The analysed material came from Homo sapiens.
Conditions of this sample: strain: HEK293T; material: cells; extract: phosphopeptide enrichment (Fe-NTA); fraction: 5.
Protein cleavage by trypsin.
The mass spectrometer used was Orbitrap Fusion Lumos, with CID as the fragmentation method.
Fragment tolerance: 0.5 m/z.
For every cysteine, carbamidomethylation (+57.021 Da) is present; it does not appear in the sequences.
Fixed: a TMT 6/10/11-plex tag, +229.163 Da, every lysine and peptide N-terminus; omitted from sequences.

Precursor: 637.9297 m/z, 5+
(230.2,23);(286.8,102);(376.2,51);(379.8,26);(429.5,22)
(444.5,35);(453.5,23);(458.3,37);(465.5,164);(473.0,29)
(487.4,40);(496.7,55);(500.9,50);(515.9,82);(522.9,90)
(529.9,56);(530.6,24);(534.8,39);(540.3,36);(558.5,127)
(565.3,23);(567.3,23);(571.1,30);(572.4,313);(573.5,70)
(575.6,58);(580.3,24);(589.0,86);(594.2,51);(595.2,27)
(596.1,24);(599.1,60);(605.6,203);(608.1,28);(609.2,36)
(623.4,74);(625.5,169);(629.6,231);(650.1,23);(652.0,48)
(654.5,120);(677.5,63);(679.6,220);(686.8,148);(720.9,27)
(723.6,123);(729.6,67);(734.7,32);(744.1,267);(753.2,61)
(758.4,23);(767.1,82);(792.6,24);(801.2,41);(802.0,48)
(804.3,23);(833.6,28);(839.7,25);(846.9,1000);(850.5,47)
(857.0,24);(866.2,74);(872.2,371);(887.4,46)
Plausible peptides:
1. KGAAEEAELEDS[Phospho]DDEEKPVK: confident
Chemical formula: C122[13C]16H226N27[15N]4O51P | Share of listed intensity explained: 32% | Cleavages seen: 7 of 19 | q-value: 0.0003 | Species: Homo sapiens | Order taken from the database: K1-E6, E8-L9, D11-E16, P18-V19
Marked peaks:
376.2 → y1
572.4 → y3
286.8 → y3^2
465.5 → y4^2
850.5 → y10^2
522.9 → b6^2
558.5 → b7^2
679.6 → b9^2
872.2 → b17^3
744.1 → b10^2 or y9-98^2
573.5 → y3 iso1